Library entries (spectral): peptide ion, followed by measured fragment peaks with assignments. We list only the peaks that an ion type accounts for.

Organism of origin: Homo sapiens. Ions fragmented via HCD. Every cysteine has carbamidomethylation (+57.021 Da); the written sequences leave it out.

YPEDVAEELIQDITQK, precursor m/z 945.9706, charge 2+
136.076 = 1780 (imm(Y))
147.113 = 1104 (y1+)
227.103 = 2178 (int. PE)
233.129 = 2747 (a2+)
258.145 = 1593 (y2-NH3+)
261.124 = 3047 (b2+)
275.171 = 1849 (y2+)
342.129 = 5850 (int. PED)
376.219 = 5405 (y3+)
390.166 = 2256 (b3+)
441.197 = 3940 (int. PEDV)
489.304 = 3130 (y4+)
505.193 = 5078 (b4+)
512.234 = 2042 (int. PEDVA)
641.279 = 1545 (int. PEDVAE)
675.301 = 1578 (b6+)
715.358 = 1246 (y6-NH3+)
732.388 = 4182 (y6+)
804.340 = 1345 (b7+)
845.473 = 3931 (y7+)
855.431 = 925 (y15-H2O++)
864.430 = 1801 (y15++)
864.937 = 2354 (y15++ iso1)
933.382 = 1519 (b8+)
937.461 = 1231 (p-NH3++)
958.556 = 2905 (y8+)
1046.466 = 1509 (b9+)
1087.595 = 3811 (y9+)
1159.554 = 1246 (b10+)
1216.641 = 4336 (y10+)
1287.677 = 10000 (y11+)
1386.742 = 1879 (y12+)
1402.642 = 1379 (b12+)
1501.777 = 2268 (y13+)
Estimated confidence: 0.99